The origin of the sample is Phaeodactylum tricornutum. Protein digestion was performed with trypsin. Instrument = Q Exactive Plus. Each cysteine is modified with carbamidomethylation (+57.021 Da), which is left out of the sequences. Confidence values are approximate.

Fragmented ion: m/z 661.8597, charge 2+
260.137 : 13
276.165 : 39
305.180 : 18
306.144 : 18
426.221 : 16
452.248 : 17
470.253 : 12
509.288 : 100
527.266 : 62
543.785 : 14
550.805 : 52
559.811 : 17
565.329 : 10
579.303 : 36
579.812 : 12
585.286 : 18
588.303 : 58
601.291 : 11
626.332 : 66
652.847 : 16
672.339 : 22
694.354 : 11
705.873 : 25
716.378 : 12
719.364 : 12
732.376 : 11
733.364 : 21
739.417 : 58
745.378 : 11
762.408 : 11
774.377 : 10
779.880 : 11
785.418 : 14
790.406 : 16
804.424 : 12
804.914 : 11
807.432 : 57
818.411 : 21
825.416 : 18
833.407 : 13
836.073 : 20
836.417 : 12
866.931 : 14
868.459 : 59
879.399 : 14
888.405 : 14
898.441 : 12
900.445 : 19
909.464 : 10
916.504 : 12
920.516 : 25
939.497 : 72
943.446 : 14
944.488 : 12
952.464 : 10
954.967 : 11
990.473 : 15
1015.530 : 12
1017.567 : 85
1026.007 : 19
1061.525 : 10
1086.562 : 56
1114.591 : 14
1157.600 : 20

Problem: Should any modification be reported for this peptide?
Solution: No, nothing to report.

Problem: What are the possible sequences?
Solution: FGTPLNQLFGTK
Confidence: very high, 99%

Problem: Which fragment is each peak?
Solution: y3 (305.18) | b3 (306.14) | y4 (452.25) | y9(2+) (509.29) | y10-H2O(2+) (550.81) | y10(2+) (559.81) | y5 (565.33) | y11-NH3(2+) (579.81) | parent-H2O(2+) (652.85) | y7-NH3 (790.41) | y7 (807.43) | y8 (920.52) | y9 (1017.57)
Probably co-isolated: VALDTGVHAIHPGYGFLSENAAFAELVTNHR [z=5] - y3 (426.22) | y4 (527.27) | y5 (626.33) | y6 (739.42) | y7 (868.46) | y8 (939.50) | y9 (1086.56) | b11 (1114.59) | y10 (1157.60)